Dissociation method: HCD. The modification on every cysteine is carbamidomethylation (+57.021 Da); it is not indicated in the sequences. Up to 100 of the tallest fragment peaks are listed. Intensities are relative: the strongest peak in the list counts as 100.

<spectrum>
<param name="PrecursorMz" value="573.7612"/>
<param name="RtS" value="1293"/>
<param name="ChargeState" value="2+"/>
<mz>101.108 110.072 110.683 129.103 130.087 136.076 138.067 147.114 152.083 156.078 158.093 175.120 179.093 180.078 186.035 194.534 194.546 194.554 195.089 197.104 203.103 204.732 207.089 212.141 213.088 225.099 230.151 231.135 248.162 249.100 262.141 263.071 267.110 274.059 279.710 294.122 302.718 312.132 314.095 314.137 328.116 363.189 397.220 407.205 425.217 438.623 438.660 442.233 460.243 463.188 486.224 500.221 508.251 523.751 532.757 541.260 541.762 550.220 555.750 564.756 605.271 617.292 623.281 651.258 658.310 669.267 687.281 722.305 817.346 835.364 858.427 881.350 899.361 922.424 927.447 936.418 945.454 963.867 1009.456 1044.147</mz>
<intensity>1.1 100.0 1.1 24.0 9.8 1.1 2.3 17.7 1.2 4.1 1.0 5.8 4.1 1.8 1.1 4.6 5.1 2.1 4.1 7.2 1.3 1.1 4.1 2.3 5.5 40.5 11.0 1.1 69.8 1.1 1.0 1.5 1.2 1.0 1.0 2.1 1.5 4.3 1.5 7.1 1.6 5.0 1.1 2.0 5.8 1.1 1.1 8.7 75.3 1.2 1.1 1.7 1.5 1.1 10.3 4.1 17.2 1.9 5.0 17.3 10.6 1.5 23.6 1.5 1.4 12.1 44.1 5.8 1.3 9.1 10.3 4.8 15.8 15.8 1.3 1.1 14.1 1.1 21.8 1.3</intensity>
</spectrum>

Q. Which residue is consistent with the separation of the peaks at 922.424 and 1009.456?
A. The step is 87.032; serine (S) has residue mass 87.032 and matches it.

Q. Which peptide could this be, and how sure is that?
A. HSSLM[+15.9949]DPDTK
Chance of being right: 0.99

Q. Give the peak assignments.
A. Imm-K at 101.108; Imm-H at 110.072; y(1)-H2O at 129.103; y(1)-NH3 at 130.087; y(1) at 147.114; a(2) at 197.104; b(2)-H2O at 207.089; int. DP at 213.088; b(2) at 225.099; y(2)-H2O at 230.151; y(2)-NH3 at 231.135; y(2) at 248.162; int. M[+15.9949]D at 263.071; b(3)-H2O at 294.122; b(3) at 312.132; int. PDT at 314.137; int. DPD at 328.116; y(3) at 363.189; a(4) at 397.220; b(4)-H2O at 407.205; b(4) at 425.217; y(4)-H2O at 442.233; y(4) at 460.243; int. SLM[+15.9949]D at 463.188; b(5)-CH4SO at 508.251; p-CH4SO++ at 541.762; p-H2O++ at 564.756; b(6)-CH4SO at 623.281; y(6)-CH4SO at 658.310; b(6)-H2O at 669.267; b(6) at 687.281; y(6) at 722.305; b(8)-CH4SO at 835.364; y(8)-CH4SO at 858.427; b(8)-H2O at 881.350; b(8) at 899.361; y(8) at 922.424; y(9)-CH4SO at 945.454; y(9) at 1009.456

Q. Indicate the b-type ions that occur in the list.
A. b2, b3, b4, b6 and b8.

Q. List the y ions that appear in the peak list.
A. y1, y2, y3, y4, y6, y8 and y9.